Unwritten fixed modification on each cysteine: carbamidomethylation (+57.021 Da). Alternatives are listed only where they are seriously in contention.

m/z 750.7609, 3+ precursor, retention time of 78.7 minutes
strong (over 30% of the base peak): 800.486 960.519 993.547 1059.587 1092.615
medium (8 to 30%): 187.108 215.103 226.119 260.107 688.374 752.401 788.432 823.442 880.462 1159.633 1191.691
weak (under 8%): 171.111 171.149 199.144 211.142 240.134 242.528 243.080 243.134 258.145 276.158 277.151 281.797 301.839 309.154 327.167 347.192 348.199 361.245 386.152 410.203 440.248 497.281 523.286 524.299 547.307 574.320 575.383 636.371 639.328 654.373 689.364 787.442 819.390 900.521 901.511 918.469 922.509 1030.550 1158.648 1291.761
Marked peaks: 361.25 y3 +TIK | 575.38 y5 +TL | 800.49 y7 +PQ | 960.52 y8 +C | 1059.59 y9 +V | 1158.65 y10 +V | 171.11 b2 +VA | 258.15 b3 +S | 639.33 b6 +FPH | 752.40 b7 +I | 823.44 b8 +A | 880.46 b9 +G | 993.55 b10 +I | 497.28 b10 2+ | 1092.62 b11 +V | 1191.69 b12 +V | 240.13 b3-H2O | 171.15 internal-VV-CO | 199.14 internal-VV | 226.12 internal-PQ | 260.11 internal-VC | 309.15 internal-PQT-H2O | 327.17 internal-PQT | 386.15 internal-CPQ | 440.25 internal-PQTL
Sequences that fit:
1) VASFPHIAGIVVVCPQTLTIK (very strong)
Modified residues: only the fixed ones
Elemental formula: C104H172N26O27S
Mass error: +0.1 ppm
Backbone bonds with an ion: 13 of 20
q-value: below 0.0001
From protein: non-specific serine/threonine protein kinase (SMACR_07070, A0A8S8ZJ59)
Position in protein: 682-702
Observed mass: 2249.261 Da

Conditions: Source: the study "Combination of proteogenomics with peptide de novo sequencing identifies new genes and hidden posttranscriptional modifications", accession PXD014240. The sample was sourced from Sordaria macrospora. enzyme=trypsin.